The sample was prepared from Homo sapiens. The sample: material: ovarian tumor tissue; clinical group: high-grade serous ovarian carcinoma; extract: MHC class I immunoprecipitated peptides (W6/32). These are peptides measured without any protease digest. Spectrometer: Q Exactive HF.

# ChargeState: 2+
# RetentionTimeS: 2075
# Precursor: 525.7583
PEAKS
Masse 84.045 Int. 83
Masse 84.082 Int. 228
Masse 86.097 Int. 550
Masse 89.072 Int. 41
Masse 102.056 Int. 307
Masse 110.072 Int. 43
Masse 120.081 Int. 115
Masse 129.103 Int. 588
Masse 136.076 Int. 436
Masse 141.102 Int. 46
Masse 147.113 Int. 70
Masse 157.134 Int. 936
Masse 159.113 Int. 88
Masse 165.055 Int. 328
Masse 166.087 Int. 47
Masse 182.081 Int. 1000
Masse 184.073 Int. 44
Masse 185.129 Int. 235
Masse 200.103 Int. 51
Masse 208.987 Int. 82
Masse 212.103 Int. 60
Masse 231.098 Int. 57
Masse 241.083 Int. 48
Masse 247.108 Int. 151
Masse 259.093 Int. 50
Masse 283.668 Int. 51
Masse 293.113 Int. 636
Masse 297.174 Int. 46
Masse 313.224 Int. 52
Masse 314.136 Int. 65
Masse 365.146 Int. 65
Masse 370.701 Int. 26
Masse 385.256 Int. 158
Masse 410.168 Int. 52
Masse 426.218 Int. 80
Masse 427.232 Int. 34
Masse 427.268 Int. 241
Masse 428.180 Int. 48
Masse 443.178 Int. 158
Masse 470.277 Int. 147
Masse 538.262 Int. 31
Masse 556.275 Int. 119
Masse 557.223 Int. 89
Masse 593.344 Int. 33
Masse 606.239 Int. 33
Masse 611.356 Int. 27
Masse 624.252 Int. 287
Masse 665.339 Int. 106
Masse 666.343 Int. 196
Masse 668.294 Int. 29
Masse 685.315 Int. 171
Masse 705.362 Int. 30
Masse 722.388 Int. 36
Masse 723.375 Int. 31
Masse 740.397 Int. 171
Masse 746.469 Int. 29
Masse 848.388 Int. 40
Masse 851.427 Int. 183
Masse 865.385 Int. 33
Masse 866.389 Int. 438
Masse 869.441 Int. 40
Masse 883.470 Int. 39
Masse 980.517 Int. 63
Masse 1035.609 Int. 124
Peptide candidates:
* ALKNPSEEY - 0.99
Modified residues: none; Elemental formula: C46H71N11O17; Share of listed intensity explained: 67%; Backbone bonds with an ion: 6 of 8; Protein match: DNA mismatch repair protein Mlh1 (MLH1, P40692); Species: Homo sapiens; Observed mass: 1049.502 Da; Order not fixed by the main ion series: A1-L2, P5-S6
Matched peaks: 84.045 E-H2O immonium | 84.082 K-NH3 immonium | 86.097 L/I immonium | 102.056 E immonium | 136.076 Y immonium | 157.134 a2 | 182.081 y1 | 185.129 b2 | 212.103 int. NP | 231.098 int. EE-CO | 241.083 int. EE-H2O | 259.093 int. EE | 293.113 y2-H2O | 297.174 b6-H2O++ | 313.224 b3 | 314.136 int. PSE | 370.701 b7++ | 426.218 b8-H2O++ | 427.232 int. KNPS | 427.268 b4 | 428.180 int. NPSE | 443.178 int. PSEE | 593.344 b6-H2O | 606.239 y5-H2O | 611.356 b6 | 624.252 y5 | 722.388 b7-H2O | 723.375 b7-NH3 | 740.397 b7 | 848.388 y7-H2O | 851.427 b8-H2O | 866.389 y7 | 869.441 b8